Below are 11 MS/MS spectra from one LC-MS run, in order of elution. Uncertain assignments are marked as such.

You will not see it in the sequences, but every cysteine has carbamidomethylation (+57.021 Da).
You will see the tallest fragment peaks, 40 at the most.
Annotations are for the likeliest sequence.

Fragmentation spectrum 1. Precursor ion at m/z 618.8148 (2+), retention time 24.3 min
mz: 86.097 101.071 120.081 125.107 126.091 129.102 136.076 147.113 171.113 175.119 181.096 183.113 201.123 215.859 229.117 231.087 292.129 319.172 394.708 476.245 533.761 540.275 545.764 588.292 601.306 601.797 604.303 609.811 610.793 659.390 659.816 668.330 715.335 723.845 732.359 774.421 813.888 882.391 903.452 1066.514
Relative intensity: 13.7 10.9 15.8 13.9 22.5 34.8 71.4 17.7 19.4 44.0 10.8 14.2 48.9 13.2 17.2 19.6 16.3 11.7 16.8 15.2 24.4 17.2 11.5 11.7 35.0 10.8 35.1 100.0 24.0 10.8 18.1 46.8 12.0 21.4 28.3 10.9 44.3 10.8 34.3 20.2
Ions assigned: 175.119 y1 +R; 659.390 y5; 903.452 y7 +ED; 1066.514 y8 +Y; 533.761 y8^2+; 171.113 b1 +(+42.01)-K; 609.811 prec-H2O^2+; 86.097 imm(L/I); 136.076 imm(Y)
Match: (+42.01)-KYEDEINKR (moderate, 80%); alternatively K(+42.01)YEDEINKR (very weak, 10%)
The fragments leave the site open.

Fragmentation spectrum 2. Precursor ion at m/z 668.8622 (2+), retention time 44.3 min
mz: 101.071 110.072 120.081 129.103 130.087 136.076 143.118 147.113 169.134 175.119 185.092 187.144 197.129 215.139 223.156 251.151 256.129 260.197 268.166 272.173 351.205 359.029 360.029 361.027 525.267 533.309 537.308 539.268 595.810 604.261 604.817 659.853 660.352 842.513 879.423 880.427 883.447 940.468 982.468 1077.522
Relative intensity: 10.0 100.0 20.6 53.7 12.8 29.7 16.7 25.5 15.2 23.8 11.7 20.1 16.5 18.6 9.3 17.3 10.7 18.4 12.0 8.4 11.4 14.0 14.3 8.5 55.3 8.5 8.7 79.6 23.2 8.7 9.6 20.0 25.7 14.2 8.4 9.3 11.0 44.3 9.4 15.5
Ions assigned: 147.113 y1 +K; 260.197 y2 +L; 883.447 b7; 940.468 b8 +G; 1077.522 b9 +H; 539.268 b9^2+; 595.810 b10^2+ +L; 129.103 y1-H2O; 130.087 y1-NH3; 659.853 prec-H2O^2+; 660.352 prec-NH3^2+; 223.156 internal HL-CO; 251.151 internal HL; 110.072 imm(H)
Match: (+26.02)-RLCENIAGHLK (very weak, 35%)

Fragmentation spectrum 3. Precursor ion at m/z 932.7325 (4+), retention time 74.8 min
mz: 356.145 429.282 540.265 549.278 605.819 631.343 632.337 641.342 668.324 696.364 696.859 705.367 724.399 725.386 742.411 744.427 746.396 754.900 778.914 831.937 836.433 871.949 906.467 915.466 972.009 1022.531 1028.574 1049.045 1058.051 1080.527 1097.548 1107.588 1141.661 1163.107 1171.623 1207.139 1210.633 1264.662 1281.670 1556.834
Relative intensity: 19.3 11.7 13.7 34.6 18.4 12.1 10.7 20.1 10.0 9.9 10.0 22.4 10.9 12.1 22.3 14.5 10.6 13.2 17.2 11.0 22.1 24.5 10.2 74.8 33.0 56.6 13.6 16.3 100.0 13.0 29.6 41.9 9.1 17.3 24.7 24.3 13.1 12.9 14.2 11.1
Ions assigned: 742.411 b7; 1097.548 b10 +PEE; 549.278 b10^2+; 1210.633 b11 +I; 605.819 b11^2+; 1281.670 b12 +A; 641.342 b12^2+; 705.367 b13^2+ +Q; 754.900 b14^2+ +V; 429.282 y4-CH4SO; 631.343 y6-CH4SO; 744.427 y7-CH4SO; 1028.574 y10-CH4SO; 1141.661 y11-CH4SO; 915.466 y17-H2O^2+; 724.399 b7-H2O; 725.386 b7-NH3; 1080.527 b10-NH3; 632.337 b12-H2O^2+; 696.364 b13-H2O^2+; 696.859 b13-NH3^2+; 746.396 b14-NH3^2+; 356.145 internal PEE; 540.265 internal PEEIA; 668.324 internal PEEIAQ
Match: QSKPVTTPEEIAQVATISANGDK(+42.01)DIGNIISDAM(+15.99)KK (very weak, 20%); alternatively QSKPVTTPEEIAQVATISANGDKDIGNIISDAM(+15.99)K(+42.01)K (very weak, 10%)
The fragments leave the site open.

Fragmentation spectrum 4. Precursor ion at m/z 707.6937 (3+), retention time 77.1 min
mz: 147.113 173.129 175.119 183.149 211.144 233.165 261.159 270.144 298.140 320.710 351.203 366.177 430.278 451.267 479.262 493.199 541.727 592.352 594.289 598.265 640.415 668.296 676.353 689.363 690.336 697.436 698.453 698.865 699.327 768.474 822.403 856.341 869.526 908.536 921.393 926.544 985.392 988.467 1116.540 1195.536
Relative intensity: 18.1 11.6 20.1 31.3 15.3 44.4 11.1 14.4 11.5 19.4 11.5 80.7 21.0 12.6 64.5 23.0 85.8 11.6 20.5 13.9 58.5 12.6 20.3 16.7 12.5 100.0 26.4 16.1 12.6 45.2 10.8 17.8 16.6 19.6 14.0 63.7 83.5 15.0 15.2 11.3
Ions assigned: 175.119 y1 +R; 430.278 y4 +ALA; 640.415 y6 +PL; 320.710 y6^2+; 697.436 y7 +G; 768.474 y8 +A; 869.526 y9 +T; 926.544 y10 +G; 598.265 b5; 985.392 b8 +EEE; 493.199 b8^2+; 541.727 b9^2+ +P; 1195.536 b10 +L; 908.536 y10-H2O; 921.393 b8-CH4SO; 668.296 b12-H2O^2+; 183.149 internal PL-CO; 211.144 internal PL
Match: (+26.02)-ISM(+15.99)SHEEEPLGTAGPLALAR (moderate, 70%)

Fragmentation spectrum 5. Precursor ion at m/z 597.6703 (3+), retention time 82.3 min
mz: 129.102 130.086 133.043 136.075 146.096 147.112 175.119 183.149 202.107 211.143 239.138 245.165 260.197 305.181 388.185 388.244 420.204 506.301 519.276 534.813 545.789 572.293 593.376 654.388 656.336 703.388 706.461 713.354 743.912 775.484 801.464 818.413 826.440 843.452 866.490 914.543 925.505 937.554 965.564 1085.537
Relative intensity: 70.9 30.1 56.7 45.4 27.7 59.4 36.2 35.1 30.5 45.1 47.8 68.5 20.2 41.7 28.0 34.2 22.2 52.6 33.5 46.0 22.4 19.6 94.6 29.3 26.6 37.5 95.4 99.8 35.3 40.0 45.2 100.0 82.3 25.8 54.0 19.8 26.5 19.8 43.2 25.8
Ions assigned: 147.112 y1 +K; 305.181 y3 +TG; 420.204 y4 +D; 519.276 y5 +V; 656.336 y6 +H; 713.354 y7 +G; 826.440 y8 +L; 925.505 y9 +V; 1085.537 y10 +C; 593.376 b5; 706.461 b6 +I; 866.490 b7 +C; 965.564 b8 +V; 743.912 b13^2+; 129.102 y1-H2O; 130.086 y1-NH3; 183.149 internal PI-CO; 211.143 internal PI; 133.043 imm(C(cam))
Match: (+42.01)-LRAPIICVLGHVDTGK (moderate, 75%)

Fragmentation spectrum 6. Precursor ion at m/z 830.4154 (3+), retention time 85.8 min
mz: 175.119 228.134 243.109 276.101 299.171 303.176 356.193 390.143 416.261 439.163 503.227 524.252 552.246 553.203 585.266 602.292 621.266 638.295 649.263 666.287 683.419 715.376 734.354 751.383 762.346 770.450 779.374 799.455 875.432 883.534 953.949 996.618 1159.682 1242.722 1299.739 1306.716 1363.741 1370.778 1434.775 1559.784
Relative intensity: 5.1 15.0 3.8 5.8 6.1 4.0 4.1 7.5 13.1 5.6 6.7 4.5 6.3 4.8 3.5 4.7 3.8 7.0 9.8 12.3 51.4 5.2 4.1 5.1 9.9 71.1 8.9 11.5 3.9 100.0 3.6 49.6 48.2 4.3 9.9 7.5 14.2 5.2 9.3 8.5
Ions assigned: 666.287 y10-H2O^2+
Match: KDALLSALSIQNYHLECNETK(+42.01) (very weak, 15%); alternatively K(+42.01)DALLSALSIQNYHLECNETK (very weak, 10%); alternatively (+42.01)-KDALLSALSIQNYHLECNETK (very weak, 5%)
The fragments leave the site open.

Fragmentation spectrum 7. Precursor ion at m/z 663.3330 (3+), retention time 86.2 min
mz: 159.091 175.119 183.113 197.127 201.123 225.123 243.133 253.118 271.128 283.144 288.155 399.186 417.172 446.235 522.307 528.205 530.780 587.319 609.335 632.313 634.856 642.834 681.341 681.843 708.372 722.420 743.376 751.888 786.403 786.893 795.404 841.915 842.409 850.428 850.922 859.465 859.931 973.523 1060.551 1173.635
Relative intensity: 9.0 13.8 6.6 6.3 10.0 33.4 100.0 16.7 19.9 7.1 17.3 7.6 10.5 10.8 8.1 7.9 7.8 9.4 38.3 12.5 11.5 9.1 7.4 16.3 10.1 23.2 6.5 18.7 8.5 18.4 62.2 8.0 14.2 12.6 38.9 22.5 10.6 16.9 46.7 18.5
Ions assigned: 175.119 y1 +R; 522.307 y4 +SLF; 609.335 y5 +S; 722.420 y6 +I; 973.523 y8 +NH; 1060.551 y9 +S; 530.780 y9^2+; 1173.635 y10 +L; 587.319 y10^2+; 708.372 y12^2+ +NQ; 751.888 y13^2+ +S; 795.404 y14^2+ +S; 271.128 b2 +(+42.01)-DL; 399.186 b3 +Q; 642.834 y11-NH3^2+; 743.376 y13-NH3^2+; 786.403 y14-H2O^2+; 786.893 y14-NH3^2+; 850.428 y15-H2O^2+; 850.922 y15-NH3^2+; 253.118 b2-H2O; 243.133 a2; 183.113 internal LS-H2O; 201.123 internal LS; 288.155 internal ISS; 417.172 internal QSSN
Match: (+42.01)-DLQSSNQLSNHISSLFR (strong, 85%)

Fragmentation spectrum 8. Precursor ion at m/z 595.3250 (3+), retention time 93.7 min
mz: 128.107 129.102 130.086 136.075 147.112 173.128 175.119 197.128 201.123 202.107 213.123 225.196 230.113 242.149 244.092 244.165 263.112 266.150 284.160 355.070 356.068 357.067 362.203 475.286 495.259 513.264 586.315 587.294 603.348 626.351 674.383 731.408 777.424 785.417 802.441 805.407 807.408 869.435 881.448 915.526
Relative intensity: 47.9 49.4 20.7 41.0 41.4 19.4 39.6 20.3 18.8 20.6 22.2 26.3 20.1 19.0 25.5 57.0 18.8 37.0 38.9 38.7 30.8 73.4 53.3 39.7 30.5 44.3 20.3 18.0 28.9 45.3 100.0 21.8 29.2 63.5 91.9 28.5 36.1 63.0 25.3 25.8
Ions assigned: 147.112 y1 +K; 362.203 y3 +SQ; 475.286 y4 +L; 603.348 y5 +Q; 674.383 y6 +A; 802.441 y7 +Q; 915.526 y8 +L; 284.160 b2 +(+42.01)-LQ; 513.264 b4 +TQ; 626.351 b5 +L; 869.435 b7 +NE; 129.102 y1-H2O; 130.086 y1-NH3; 586.315 y5-NH3; 785.417 y7-NH3; 266.150 b2-H2O; 495.259 b4-H2O; 128.107 a1; 173.128 internal LS-CO; 201.123 internal LS; 230.113 internal QT; 242.149 internal QL; 244.092 internal NE
Match: (+42.01)-LQTQLNELQAQLSQK (strong, 90%)

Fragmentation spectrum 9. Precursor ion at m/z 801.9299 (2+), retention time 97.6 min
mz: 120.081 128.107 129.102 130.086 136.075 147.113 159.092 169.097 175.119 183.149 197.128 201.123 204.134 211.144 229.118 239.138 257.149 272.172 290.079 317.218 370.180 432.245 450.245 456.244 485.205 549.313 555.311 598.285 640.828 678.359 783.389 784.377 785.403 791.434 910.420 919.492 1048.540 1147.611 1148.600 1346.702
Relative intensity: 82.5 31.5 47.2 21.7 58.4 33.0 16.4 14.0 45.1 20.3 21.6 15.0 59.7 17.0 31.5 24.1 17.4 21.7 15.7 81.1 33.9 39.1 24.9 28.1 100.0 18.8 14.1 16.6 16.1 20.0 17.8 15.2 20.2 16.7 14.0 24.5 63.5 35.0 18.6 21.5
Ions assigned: 175.119 y1 +R; 450.245 y3 +FQ; 549.313 y4 +V; 678.359 y5 +E; 791.434 y6 +L; 919.492 y7 +Q; 1048.540 y8 +E; 1147.611 y9 +V; 1346.702 y11 +AQ; 257.149 b2 +(+42.01)-LT; 456.244 b4 +AQ; 555.311 b5 +V; 239.138 b2-H2O; 128.107 a1; 120.081 imm(F)
Match: (+42.01)-LTAQVEQLEVFQR (strong, 85%)

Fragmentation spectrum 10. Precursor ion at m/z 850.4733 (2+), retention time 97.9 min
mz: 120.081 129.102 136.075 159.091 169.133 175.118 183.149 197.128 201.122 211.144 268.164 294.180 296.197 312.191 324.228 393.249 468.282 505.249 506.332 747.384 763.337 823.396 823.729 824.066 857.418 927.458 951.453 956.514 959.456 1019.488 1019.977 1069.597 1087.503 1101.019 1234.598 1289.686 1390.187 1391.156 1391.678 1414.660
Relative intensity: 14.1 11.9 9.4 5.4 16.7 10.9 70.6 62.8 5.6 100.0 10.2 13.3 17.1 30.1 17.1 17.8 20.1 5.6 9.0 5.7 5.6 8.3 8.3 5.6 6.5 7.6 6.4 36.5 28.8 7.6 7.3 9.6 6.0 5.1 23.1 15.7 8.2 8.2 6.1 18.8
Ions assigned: 175.118 y1 +R; 956.514 y8; 1069.597 y9 +L; 1289.686 y11 +GY; 211.144 b2 +(+26.02)-IA; 312.191 b3 +T; 468.282 b5 +VG; 294.180 b3-H2O; 393.249 b4-H2O; 183.149 a2; 201.122 internal TV; 136.075 imm(Y)
Match: (+26.02)-IATVGYLPTQQDVLR (strong, 85%)

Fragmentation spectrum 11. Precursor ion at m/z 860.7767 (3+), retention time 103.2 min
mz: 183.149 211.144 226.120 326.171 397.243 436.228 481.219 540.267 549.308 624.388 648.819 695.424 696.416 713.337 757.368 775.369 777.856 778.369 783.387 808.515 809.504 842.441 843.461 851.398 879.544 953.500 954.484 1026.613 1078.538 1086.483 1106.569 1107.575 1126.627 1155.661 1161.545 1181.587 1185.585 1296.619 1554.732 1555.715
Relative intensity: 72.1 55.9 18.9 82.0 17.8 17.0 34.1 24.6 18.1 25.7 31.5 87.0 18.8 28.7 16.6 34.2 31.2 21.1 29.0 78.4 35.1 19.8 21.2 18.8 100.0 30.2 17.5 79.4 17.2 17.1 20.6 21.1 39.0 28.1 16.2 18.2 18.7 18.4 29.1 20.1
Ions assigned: 624.388 y5; 695.424 y6 +A; 808.515 y7 +L; 879.544 y8 +A; 1026.613 y9 +F; 1155.661 y10 +E; 1078.538 y19^2+; 1185.585 y21^2+ +DV; 211.144 b2 +(+26.02)-LA; 326.171 b3 +D; 540.267 b5 +VD; 783.387 b7 +KD; 953.500 b9 +GL; 1181.587 b11 +LD; 1296.619 b12 +D; 648.819 b12^2+; 713.337 b13^2+ +E; 1554.732 b14 +E; 777.856 b14^2+; 851.398 b15^2+ +F; 183.149 a2; 436.228 internal LANH
Match: (+26.02)-LADVDKDGLLDDEEFALANHLIK (moderate, 80%)

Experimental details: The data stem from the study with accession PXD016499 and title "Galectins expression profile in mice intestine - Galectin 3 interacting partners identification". The biological source of the sample is Mus musculus. The study asks whether glycolipid- and galectin-driven (GL-Lect) endocytosis operates in mouse intestinal enterocytes. Galectins in jejunum enterocyte lysates were enriched with lactose beads and identified by MS. His-tagged galectin-3 bound to jejunum (versus PBS alone) was pulled down with Ni-NTA to identify its binding partners. Jejunum enterocyte lysates (Triton X-100/NP40); lactose-agarose pull-down with on-bead trypsin/LysC digestion, or Gal3-His Ni-NTA pull-down, SDS-PAGE band, in-gel digestion, StageTip desalting; nanoLC-MS/MS on Q Exactive HF-X or Orbitrap Fusion. Digestion of the proteins employed trypsin. How were the ions fragmented? By HCD.